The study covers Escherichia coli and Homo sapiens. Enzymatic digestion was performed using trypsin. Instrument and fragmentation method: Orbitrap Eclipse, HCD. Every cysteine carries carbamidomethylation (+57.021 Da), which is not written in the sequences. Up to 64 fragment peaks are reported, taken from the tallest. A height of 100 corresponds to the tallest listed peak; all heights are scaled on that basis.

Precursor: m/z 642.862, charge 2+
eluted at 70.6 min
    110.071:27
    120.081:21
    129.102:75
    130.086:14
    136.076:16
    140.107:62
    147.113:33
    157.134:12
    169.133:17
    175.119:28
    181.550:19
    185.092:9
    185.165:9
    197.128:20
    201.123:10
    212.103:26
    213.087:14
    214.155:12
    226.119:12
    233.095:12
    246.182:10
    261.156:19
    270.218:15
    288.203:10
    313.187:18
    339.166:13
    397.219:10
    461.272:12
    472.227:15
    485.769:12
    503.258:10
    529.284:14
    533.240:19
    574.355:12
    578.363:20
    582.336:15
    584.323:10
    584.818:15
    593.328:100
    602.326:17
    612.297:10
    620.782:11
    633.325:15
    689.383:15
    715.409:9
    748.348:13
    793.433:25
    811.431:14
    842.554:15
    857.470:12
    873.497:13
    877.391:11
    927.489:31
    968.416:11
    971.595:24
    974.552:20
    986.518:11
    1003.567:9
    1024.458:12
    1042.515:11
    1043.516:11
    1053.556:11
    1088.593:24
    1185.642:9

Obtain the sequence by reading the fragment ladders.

With m/z 642.862 and charge 2+, the precursor has a neutral mass of 1283.709 Da.

y ions in order from the C-terminus, measured from water plus a proton (19.018):
y1 147.113: +128.095 = K
y2 261.156: +114.043 = N
y4 461.272: +200.116 = maybe L/I + S, or T + V; order not shown
y5 574.355: +113.083 = L/I
y6 689.383: +115.028 = D
y(n) 873.497: +184.114 = maybe A + L/I; order not shown
y(n) 974.552: +101.055 = T
y(n) 1088.593: +114.041 = N
y(n) 1185.642: +97.049 = P
From the last y ion to the whole peptide (MH+): 99.07 = V

Together the steps give VPNT{184.114}DL{200.116}NK, with each open stretch written as its mass. Mass does not tell L from I, so L stands for either.

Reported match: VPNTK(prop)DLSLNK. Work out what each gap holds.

The gap of 184.114 is K(prop), calculated 184.121.
The gap of 200.116 is SL, calculated 200.116.
The whole peptide comes to 1283.709 Da, against 1283.709 measured.

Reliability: good
Peak identities:
593.328 → y10++
129.102 → y1-H2O
147.113 → y1
1088.593 → y9
197.128 → b2
974.552 → y8
261.156 → y2
169.133 → a2
584.818 → y10-NH3++
689.383 → y6
130.086 → y1-NH3
873.497 → y7
574.355 → y5
461.272 → y4
612.297 → int(PNTK(prop)D)
584.323 → y10-H2O++
1185.642 → y10